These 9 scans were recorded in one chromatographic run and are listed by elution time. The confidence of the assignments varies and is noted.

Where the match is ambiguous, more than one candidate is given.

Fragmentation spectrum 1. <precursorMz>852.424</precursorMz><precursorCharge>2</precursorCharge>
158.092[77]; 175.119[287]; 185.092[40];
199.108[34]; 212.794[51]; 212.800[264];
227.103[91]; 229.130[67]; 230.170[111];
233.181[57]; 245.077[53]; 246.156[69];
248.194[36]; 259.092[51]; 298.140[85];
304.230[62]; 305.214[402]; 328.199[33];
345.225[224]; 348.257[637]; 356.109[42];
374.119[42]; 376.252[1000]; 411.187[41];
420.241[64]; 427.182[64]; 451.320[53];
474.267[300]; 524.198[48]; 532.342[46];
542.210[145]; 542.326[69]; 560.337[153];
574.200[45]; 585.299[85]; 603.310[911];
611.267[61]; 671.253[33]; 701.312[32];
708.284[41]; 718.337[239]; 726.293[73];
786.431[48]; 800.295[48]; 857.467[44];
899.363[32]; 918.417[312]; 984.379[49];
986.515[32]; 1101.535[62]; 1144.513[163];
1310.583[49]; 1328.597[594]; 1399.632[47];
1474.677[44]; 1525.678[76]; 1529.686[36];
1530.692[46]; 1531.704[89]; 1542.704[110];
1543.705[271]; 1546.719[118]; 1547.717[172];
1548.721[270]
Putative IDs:
#1 [TMTpro]-APSPEAEDEEVAR	secure, 99%
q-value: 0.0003
Precursor neutral mass: 1702.833 Da
Ions assigned: 376.25 = b1, 603.31 = y5, 348.26 = a1, 1328.60 = y12, 305.21 = cleaved tag, 918.42 = y8, 474.27 = y4, 175.12 = y1, 718.34 = y6, 345.23 = y3, 1144.51 = y10, 560.34 = b3, 542.21 = internal PEAED, 227.10 = internal PE, 298.14 = internal PEA, 585.30 = y5-H2O, 158.09 = y1-NH3, 246.16 = y2, 542.33 = b3-H2O, 229.13 = y2-NH3, 427.18 = internal PEAE, 1101.54 = b8, 611.27 = internal PSPEAE, 245.08 = internal ED, 259.09 = internal EE, 1310.58 = y12-H2O, 786.43 = b5, 532.34 = a3, 857.47 = b6, 374.12 = internal EDE, 356.11 = internal EDE-H2O, 411.19 = internal PSPE, 185.09 = internal PS, 199.11 = internal PE-CO, 671.25 = internal PEAEDE, 328.20 = y3-NH3, 701.31 = y6-NH3, 986.52 = b7

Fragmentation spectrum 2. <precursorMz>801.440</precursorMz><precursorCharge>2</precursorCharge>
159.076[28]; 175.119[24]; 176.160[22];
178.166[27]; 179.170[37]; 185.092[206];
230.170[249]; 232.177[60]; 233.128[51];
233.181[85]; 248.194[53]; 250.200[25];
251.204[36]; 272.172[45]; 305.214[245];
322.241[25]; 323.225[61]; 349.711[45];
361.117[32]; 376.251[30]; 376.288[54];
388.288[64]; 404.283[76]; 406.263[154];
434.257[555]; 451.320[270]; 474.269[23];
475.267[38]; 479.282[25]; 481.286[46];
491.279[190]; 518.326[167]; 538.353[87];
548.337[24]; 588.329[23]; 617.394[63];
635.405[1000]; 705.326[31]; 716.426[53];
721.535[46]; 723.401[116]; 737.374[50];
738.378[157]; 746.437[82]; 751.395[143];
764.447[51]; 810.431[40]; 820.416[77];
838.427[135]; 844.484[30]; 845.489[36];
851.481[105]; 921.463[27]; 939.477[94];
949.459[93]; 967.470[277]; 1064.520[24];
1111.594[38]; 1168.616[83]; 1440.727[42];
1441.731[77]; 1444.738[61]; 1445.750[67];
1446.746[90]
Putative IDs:
#1 [TMTpro]-EGPYSEPSK[TMTpro]	secure, 99%
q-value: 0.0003
Precursor neutral mass: 1600.865 Da
Ions assigned: 635.41 = y3, 434.26 = b1, 967.47 = b6, 451.32 = y1, 305.21 = cleaved tag, 185.09 = internal PS, 491.28 = b2, 406.26 = a1, 751.40 = b4, 838.43 = b5, 723.40 = a4, 851.48 = y5, 939.48 = a6, 949.46 = b6-H2O, 538.35 = y2, 1168.62 = y8, 746.44 = y4-H2O, 820.42 = b5-H2O, 617.39 = y3-H2O, 764.45 = y4, 810.43 = a5, 1111.59 = y7, 1064.52 = b7, 588.33 = b3

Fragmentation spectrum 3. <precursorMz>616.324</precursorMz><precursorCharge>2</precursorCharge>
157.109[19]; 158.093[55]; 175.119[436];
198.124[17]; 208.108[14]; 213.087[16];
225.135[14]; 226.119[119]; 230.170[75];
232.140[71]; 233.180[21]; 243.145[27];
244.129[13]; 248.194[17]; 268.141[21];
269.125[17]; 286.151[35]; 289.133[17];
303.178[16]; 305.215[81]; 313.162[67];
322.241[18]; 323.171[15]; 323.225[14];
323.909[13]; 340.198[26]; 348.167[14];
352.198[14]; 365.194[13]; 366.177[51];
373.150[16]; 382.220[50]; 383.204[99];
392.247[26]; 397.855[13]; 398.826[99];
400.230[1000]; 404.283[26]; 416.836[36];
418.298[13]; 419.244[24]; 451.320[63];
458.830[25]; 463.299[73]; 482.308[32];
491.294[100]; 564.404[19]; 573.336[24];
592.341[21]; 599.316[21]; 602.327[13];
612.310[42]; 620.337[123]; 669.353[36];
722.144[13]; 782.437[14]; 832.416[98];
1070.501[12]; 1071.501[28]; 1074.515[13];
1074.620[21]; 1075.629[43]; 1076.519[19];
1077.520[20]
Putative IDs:
#1 [TMTpro]-WEPDPQR	favoured, 65%
#2 another sequence or form	outside chance, 35%
Precursor neutral mass: 1230.633 Da
Ions assigned: 400.23 = y3, 175.12 = y1, 620.34 = b2, 226.12 = internal PQ, 491.29 = b1, 383.20 = y3-NH3, 832.42 = b4, 305.22 = cleaved tag, 463.30 = a1, 158.09 = y1-NH3, 382.22 = y3-H2O, 612.31 = y5, 286.15 = y2-NH3, 592.34 = a2, 157.11 = y1-H2O, 198.12 = internal PQ-CO, 213.09 = internal PD, 303.18 = y2, 602.33 = b2-H2O

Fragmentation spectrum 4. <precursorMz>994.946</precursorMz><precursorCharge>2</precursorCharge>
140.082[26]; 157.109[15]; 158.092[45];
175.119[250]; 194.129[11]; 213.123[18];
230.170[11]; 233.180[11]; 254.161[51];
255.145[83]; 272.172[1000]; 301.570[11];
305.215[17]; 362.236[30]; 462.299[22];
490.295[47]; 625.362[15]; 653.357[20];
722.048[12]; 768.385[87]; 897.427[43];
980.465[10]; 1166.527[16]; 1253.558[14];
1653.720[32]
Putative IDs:
#1 [TMTpro]-GQYDEM[Oxidation]GESVADDPR	secure, 99%
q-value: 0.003
Precursor neutral mass: 1987.877 Da
Ions assigned: 272.17 = y2, 175.12 = y1, 768.39 = b4, 255.15 = y2-NH3, 254.16 = y2-H2O, 490.30 = b2, 158.09 = y1-NH3, 897.43 = b5, 1653.72 = b13-CH4SO, 362.24 = b1, 462.30 = a2, 653.36 = b3, 305.22 = cleaved tag, 1166.53 = b8-CH4SO, 625.36 = a3, 157.11 = y1-H2O, 1253.56 = b9-CH4SO, 980.47 = b6-CH4SO

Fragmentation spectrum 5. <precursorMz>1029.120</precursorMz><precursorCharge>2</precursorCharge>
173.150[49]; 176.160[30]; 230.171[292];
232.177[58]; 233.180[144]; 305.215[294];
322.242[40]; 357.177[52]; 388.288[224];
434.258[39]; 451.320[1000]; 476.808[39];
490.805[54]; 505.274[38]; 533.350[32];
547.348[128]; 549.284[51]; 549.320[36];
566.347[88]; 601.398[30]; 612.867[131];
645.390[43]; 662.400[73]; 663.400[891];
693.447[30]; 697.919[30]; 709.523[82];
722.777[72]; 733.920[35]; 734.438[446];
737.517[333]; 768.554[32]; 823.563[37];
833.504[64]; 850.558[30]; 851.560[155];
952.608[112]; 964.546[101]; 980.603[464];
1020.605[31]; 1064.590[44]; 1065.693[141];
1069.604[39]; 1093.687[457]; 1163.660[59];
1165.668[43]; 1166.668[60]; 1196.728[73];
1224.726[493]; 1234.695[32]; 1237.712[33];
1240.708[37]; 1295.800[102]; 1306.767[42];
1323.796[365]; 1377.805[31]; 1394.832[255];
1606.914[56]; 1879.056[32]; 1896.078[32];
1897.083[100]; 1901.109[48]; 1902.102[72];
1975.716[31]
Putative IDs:
#1 [TMTpro]-K[TMTpro]NEIMVAPDK[TMTpro]	secure, 99%
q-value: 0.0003
Precursor neutral mass: 2056.225 Da
Ions assigned: 451.32 = y1, 663.40 = y3, 1224.73 = b5, 980.60 = b3, 1093.69 = b4, 734.44 = y4, 1323.80 = b6, 737.52 = b1, 305.22 = cleaved tag, 1394.83 = b7, 851.56 = b2, 1065.69 = a4, 612.87 = b5++, 952.61 = a3, 1295.80 = a6, 964.55 = y6, 566.35 = y2, 709.52 = a1, 1196.73 = a5, 662.40 = b6++, 833.50 = y5, 1606.91 = b9, 357.18 = internal NEI, 645.39 = y3-H2O, 1306.77 = b6-NH3, 823.56 = a2, 549.32 = y2-NH3, 1020.61 = precursor-NH3++, 1377.81 = b7-NH3, 697.92 = b7++

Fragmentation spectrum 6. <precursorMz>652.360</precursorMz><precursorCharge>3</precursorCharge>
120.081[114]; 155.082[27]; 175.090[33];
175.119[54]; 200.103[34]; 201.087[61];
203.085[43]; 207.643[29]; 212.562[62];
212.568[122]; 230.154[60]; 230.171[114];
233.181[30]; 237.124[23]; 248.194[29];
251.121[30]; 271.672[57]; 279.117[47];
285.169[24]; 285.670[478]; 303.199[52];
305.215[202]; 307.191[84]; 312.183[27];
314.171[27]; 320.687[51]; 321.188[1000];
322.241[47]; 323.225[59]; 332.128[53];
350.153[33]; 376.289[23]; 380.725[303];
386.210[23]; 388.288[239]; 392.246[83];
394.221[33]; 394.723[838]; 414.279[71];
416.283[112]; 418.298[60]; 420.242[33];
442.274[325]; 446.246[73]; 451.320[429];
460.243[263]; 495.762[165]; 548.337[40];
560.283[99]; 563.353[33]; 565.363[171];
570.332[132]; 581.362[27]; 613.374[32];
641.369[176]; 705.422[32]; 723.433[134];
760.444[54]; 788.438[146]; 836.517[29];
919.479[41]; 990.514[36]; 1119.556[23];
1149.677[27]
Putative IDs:
#1 [TMTpro]-HQAFMAELASNK[TMTpro]	secure, 99%
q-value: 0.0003
Precursor neutral mass: 1954.058 Da
Ions assigned: 321.19 = b3++, 394.72 = b4++, 285.67 = b2++, 451.32 = y1, 442.27 = b1, 460.24 = b5++, 305.22 = cleaved tag, 641.37 = b3, 565.36 = y2, 495.76 = b6++, 788.44 = b4, 723.43 = y4, 570.33 = b2, 120.08 = F immonium, 560.28 = b7++, 414.28 = a1, 201.09 = internal AE, 760.44 = a4, 332.13 = internal MAE, 279.12 = internal FM, 203.09 = internal MA, 919.48 = b5, 548.34 = y2-NH3, 990.51 = b6, 200.10 = internal QA, 350.15 = internal AFM, 175.09 = internal MA-CO, 705.42 = y4-H2O, 613.37 = a3, 251.12 = internal FM-CO, 836.52 = y5, 314.17 = internal AEL, 312.18 = b3-H2O++, 1119.56 = b7, 386.21 = b4-NH3++

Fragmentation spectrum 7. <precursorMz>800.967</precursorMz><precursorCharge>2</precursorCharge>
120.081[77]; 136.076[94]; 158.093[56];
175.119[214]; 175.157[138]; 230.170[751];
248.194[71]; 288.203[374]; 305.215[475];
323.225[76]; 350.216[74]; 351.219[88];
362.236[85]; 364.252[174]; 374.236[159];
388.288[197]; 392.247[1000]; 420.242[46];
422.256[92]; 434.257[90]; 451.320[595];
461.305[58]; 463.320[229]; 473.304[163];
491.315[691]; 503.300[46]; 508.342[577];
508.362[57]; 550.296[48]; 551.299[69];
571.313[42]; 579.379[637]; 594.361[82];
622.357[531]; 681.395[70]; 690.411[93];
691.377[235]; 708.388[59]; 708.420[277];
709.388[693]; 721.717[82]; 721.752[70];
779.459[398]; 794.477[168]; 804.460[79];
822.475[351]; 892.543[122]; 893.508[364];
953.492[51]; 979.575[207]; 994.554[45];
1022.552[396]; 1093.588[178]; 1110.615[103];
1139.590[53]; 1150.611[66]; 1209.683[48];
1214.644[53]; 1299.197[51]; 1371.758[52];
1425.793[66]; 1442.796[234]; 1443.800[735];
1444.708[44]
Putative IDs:
#1 [TMTpro]-SVMSLAEAGK[TMTpro]	secure, 99%
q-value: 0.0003
Precursor neutral mass: 1599.919 Da
Ions assigned: 392.25 = b1, 709.39 = b4, 491.32 = b2, 579.38 = y3, 451.32 = y1, 508.34 = y2, 622.36 = b3, 305.22 = cleaved tag, 779.46 = y5, 1022.55 = b7, 893.51 = b6, 822.48 = b5, 708.42 = y4, 691.38 = b4-H2O, 463.32 = a2, 979.58 = y7, 1093.59 = b8, 364.25 = a1, 794.48 = a5, 473.30 = b2-H2O, 892.54 = y6, 1110.62 = y8, 690.41 = y4-H2O, 594.36 = a3, 804.46 = b5-H2O, 681.40 = a4, 1150.61 = b9, 1209.68 = y9, 994.55 = a7

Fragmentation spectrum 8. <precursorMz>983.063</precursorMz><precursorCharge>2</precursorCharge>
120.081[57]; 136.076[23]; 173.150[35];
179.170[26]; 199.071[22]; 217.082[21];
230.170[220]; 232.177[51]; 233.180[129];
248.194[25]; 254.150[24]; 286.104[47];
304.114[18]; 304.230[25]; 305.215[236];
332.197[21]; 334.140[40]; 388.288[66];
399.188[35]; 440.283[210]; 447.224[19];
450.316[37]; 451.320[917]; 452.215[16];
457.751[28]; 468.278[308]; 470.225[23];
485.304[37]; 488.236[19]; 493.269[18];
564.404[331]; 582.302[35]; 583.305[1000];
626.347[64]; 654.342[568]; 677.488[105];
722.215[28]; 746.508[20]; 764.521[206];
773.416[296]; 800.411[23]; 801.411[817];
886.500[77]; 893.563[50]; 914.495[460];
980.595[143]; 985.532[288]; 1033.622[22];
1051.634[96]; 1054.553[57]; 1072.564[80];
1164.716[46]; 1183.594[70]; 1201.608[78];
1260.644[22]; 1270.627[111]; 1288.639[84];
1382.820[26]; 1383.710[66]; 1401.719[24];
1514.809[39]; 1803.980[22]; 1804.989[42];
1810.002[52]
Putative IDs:
#1 [TMTpro]-YDAFLASESLIK[TMTpro]	secure, 99%
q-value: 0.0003
Precursor neutral mass: 1964.111 Da
Ions assigned: 583.31 = b2, 451.32 = y1, 801.41 = b4, 654.34 = b3, 914.50 = b5, 564.40 = y2, 468.28 = b1, 773.42 = a4, 985.53 = b6, 305.22 = cleaved tag, 440.28 = a1, 764.52 = y4, 980.60 = y6, 1270.63 = b9-H2O, 677.49 = y3, 1051.63 = y7, 1288.64 = b9, 1072.56 = b7, 1201.61 = b8, 886.50 = a5, 1183.59 = b8-H2O, 1383.71 = b10-H2O, 626.35 = a3, 120.08 = F immonium, 1054.55 = b7-H2O, 893.56 = y5, 286.10 = internal SES-H2O, 1164.72 = y8, 334.14 = internal DAF, 1514.81 = b11, 1382.82 = y10, 1401.72 = b10, 136.08 = Y immonium, 1260.64 = a9, 1033.62 = y7-H2O, 199.07 = internal SE-H2O, 217.08 = internal SE, 332.20 = internal AFL, 746.51 = y4-H2O, 447.22 = internal DAFL, 304.11 = internal SES

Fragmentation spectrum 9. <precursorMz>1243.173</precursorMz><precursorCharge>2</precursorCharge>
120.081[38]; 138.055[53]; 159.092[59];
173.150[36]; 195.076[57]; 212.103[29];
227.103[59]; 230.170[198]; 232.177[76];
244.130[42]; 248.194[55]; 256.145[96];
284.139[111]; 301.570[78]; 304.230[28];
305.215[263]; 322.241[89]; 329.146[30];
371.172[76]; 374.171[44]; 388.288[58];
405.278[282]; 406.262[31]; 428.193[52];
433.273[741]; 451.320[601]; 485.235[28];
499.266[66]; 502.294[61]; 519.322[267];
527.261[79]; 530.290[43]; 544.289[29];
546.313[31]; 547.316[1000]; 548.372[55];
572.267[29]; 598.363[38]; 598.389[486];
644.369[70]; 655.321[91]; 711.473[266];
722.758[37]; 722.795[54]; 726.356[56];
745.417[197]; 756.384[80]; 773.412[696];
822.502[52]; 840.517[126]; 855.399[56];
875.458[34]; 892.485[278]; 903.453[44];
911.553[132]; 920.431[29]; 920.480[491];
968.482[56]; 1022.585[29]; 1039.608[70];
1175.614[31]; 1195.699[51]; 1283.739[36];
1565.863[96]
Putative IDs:
#1 [TMTpro]-QNPEFPWSGVQAEIFK[TMTpro]	secure, 99%
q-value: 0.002
Precursor neutral mass: 2484.331 Da
Ions assigned: 547.32 = b2, 433.27 = b1, 773.41 = b4, 451.32 = y1, 920.48 = b5, 598.39 = y2, 405.28 = a1, 892.49 = a5, 519.32 = a2, 711.47 = y3, 305.22 = cleaved tag, 745.42 = a4, 911.55 = y5, 840.52 = y4, 284.14 = internal PW, 256.15 = internal PW-CO, 1565.86 = y11, 655.32 = internal PWSGVQ, 756.38 = b4-NH3, 527.26 = internal PWSGV, 371.17 = internal PWS, 1039.61 = y6, 644.37 = b3, 227.10 = internal PE, 159.09 = W immonium, 822.50 = y4-H2O, 428.19 = internal PWSG, 1195.70 = y8, 903.45 = b5-NH3, 374.17 = internal PEF, 530.29 = b2-NH3, 244.13 = internal SGV, 120.08 = F immonium, 329.15 = internal QAE, 1022.59 = y6-NH3, 212.10 = internal NP

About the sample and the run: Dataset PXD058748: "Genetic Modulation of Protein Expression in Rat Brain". Biological source: Rattus norvegicus. Conditions of this sample: material: whole brain. The digestion used trypsin. MS2 spectra: HCD, acquired on Orbitrap Fusion.